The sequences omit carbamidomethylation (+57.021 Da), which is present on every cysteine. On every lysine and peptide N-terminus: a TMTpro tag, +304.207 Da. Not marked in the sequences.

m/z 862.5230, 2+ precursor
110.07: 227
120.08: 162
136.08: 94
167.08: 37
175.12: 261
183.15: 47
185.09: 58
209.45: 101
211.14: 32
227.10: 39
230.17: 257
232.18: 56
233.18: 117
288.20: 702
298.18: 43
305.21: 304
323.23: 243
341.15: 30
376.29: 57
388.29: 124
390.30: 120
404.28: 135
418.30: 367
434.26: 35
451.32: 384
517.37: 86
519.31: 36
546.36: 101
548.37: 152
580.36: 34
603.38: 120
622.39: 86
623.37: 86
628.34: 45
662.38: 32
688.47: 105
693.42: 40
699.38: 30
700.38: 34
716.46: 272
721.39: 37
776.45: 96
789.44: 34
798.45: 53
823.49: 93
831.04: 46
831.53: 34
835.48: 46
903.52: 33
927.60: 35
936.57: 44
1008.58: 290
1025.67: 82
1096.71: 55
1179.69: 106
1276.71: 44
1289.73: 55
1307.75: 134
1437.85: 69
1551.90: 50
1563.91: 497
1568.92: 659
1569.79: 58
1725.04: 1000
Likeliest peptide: LQGLPLVAGPADIR (secure, 99%)
Formula: C72[13C]7H135N19[15N]2O21
Bonds covered: 9 of 13
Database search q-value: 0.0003
Protein match: RNA-binding protein 12B (RBM12B, A0A9F5J626)
Species: Python bivittatus
Order taken from the database: P5-L6, G9-D12
Annotation:
110.07: 227 n/a
120.08: 162 n/a
136.08: 94 n/a
167.08: 37 n/a
175.12: 261 y1
183.15: 47 n/a
185.09: 58 n/a
209.45: 101 n/a
211.14: 32 n/a
227.10: 39 n/a
230.17: 257 n/a
232.18: 56 n/a
233.18: 117 n/a
288.20: 702 y2
298.18: 43 n/a
305.21: 304 cleaved tag
323.23: 243 n/a
341.15: 30 GPAD internal
376.29: 57 n/a
388.29: 124 n/a
390.30: 120 a1
404.28: 135 n/a
418.30: 367 b1
434.26: 35 n/a
451.32: 384 n/a
517.37: 86 n/a
519.31: 36 n/a
546.36: 101 b2
548.37: 152 n/a
580.36: 34 n/a
603.38: 120 b3
622.39: 86 n/a
623.37: 86 n/a
628.34: 45 y6
662.38: 32 n/a
688.47: 105 a4
693.42: 40 n/a
699.38: 30 y7
700.38: 34 n/a
716.46: 272 b4
721.39: 37 n/a
776.45: 96 n/a
789.44: 34 n/a
798.45: 53 y8
823.49: 93 n/a
831.04: 46 n/a
831.53: 34 n/a
835.48: 46 n/a
903.52: 33 n/a
927.60: 35 n/a
936.57: 44 n/a
1008.58: 290 y10
1025.67: 82 b7
1096.71: 55 b8
1179.69: 106 n/a
1276.71: 44 n/a
1289.73: 55 y13-NH3
1307.75: 134 n/a
1437.85: 69 n/a
1551.90: 50 n/a
1563.91: 497 n/a
1568.92: 659 n/a
1569.79: 58 n/a
1725.04: 1000 n/a

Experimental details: Source organism: Python bivittatus. The study asks how post-prandial cardiac hypertrophy in Burmese pythons regresses during fasting after a meal. Python ventricular tissue from several feeding timepoints (2 pythons per timepoint, 2 preparations per ventricle) was profiled by TMT-based proteomics alongside transcriptomics, and FoxO1 function was tested in cultured cardiomyocytes treated with post-fed python plasma. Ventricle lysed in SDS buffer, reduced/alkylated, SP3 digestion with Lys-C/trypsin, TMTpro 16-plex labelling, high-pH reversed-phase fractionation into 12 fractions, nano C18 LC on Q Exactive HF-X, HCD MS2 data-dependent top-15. Proteolysis was carried out with trypsin. The data come from Q Exactive HF-X. The peak lists were processed by MaxQuant, which moves fragments of known charge to their 1+ m/z.